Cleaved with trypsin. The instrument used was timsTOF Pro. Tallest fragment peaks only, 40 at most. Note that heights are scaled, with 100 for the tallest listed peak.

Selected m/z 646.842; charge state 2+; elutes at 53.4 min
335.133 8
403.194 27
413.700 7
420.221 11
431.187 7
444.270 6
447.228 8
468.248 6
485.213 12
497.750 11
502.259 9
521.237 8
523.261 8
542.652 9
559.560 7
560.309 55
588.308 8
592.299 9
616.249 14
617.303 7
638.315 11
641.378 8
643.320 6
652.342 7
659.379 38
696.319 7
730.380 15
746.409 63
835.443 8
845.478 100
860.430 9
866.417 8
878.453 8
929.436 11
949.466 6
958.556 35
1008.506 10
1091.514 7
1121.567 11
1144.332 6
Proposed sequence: GNYIVSVGNLTR
Confidence: fairly confident
Mods: none
Intensity explained: 50%
Bonds covered: 5 of 11
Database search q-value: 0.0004
Neutral mass: 1291.669 Da
Order not fixed by the main ion series: G1-Y3, G8-R12
Matched peaks:
y(8): 845.48
y(7): 746.41
y(5): 560.31
y(6): 659.38
y(9): 958.56
b(3): 335.13
b(4)-17: 431.19